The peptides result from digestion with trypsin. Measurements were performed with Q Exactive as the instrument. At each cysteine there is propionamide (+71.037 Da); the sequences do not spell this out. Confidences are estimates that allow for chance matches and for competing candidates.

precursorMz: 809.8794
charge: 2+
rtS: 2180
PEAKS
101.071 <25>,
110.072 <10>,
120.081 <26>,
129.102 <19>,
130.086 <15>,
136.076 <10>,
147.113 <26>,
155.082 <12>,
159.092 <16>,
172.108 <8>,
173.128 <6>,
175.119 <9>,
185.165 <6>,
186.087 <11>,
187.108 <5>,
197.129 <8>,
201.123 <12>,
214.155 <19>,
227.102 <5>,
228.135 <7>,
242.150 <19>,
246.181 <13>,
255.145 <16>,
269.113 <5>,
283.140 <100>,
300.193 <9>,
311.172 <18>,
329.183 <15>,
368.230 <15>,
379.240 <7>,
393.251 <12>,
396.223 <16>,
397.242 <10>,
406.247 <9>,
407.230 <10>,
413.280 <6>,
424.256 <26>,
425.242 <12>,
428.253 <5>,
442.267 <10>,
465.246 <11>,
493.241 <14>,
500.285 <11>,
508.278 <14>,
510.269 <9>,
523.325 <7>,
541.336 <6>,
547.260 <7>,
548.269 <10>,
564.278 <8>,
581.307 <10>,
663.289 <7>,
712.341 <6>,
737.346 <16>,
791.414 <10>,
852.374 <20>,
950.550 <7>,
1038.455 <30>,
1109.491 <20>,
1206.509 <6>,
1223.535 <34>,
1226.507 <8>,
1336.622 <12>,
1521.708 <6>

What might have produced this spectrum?
1. PGQINAWDNDDFVK | 0.99

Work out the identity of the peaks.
{"b3": 283.140, "y10": 1223.535, "y8": 1038.455, "y1": 147.113, "immonium F": 120.081, "immonium Q": 101.071, "y9": 1109.491, "y7": 852.374, "int. QI": 242.150, "int. QI-CO": 214.155, "y1-H2O": 129.102, "b4": 396.223, "y6": 737.346, "immonium W": 159.092, "a3": 255.145, "a4": 368.230, "y1-NH3": 130.086, "b5-NH3": 493.241, "y4": 508.278, "y2": 246.181, "y3": 393.251, "y11": 1336.622, "b2": 155.082, "int. GQ": 186.087, "b6": 581.307, "b5": 510.269, "b11": 1226.507, "b6-NH3": 564.278, "int. IN": 228.135, "y10-NH3": 1206.509, "y13": 1521.708}

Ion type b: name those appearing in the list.
b2, b3, b4, b5, b6 and b11.

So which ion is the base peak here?
Peak m/z 283.140 -> b3: the first 3 residues (PGQ), charge 1+.